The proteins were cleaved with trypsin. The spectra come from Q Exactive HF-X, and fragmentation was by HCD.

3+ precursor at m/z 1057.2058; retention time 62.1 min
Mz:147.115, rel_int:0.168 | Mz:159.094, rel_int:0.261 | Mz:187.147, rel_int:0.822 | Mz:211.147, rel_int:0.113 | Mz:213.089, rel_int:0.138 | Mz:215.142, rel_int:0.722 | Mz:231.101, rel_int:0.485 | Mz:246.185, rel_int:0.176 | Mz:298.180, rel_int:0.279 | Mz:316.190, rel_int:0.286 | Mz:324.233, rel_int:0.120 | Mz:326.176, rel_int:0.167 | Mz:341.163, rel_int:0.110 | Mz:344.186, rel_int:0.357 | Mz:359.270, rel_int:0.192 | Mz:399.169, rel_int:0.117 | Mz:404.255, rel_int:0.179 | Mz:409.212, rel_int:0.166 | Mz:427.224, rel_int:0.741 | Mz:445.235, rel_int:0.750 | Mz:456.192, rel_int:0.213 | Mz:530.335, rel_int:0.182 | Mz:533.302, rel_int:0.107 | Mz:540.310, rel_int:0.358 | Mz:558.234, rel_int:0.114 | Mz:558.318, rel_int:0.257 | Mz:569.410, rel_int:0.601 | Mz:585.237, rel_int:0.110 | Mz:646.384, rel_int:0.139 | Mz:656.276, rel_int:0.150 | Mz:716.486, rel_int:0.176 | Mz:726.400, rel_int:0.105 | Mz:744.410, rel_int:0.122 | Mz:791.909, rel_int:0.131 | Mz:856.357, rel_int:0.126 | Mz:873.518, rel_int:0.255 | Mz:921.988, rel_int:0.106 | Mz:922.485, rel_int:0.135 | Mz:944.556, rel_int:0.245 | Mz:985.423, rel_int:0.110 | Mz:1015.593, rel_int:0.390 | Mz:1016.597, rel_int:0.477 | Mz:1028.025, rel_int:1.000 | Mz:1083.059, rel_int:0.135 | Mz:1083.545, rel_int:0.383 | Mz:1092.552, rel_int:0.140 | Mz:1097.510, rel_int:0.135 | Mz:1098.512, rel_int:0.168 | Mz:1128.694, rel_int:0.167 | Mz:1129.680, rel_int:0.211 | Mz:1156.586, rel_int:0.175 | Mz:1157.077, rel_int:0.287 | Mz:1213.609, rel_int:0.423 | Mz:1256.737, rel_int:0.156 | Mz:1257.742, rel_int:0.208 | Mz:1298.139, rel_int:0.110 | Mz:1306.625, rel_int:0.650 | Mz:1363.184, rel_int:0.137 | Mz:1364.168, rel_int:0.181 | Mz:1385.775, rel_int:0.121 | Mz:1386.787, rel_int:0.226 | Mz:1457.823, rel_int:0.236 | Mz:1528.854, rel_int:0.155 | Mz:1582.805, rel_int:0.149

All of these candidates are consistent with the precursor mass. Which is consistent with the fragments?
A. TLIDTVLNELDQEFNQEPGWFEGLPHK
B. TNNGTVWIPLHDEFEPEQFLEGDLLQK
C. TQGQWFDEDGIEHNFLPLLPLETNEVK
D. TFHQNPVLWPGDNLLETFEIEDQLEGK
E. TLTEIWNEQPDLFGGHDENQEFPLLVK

The answer is TLTEIWNEQPDLFGGHDENQEFPLLVK, option E.

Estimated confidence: confident
Assignments: 147.115 y1, 159.094 imm. W, 187.147 a2, 211.147 int(PL), 213.089 int(PD), 215.142 b2, 231.101 int(TE), 246.185 y2, 298.180 b3-18, 316.190 b3, 324.233 int(PLL), 326.176 int(PDL), 344.186 int(LTE), 359.270 y3, 427.224 b4-18, 445.235 b4, 540.310 b5-18, 558.318 b5, 569.410 y5, 716.486 y6, 791.909 y14^2+, 921.988 y16^2+, 922.485 y16^2+ isotope, 1028.025 y18^2+, 1083.059 y19-18^2+, 1083.545 y19-17^2+, 1156.586 y20^2+, 1213.609 y21^2+, 1298.139 y22-17^2+, 1363.184 y23^2+, 1582.805 y14
Further peaks fit a co-eluting peptide: GPWDEAAEQIAAGAVLEGTVK, charge 2, m/z 1056.55; its peaks: 341.163 b3, 404.255 y4, 456.192 b4, 533.302 y5, 585.237 b5, 646.384 y6, 656.276 b6, 856.357 b8, 873.518 y9, 944.556 y10, 1015.593 y11, 1097.510 b10, 1256.737 y13, 1385.775 y14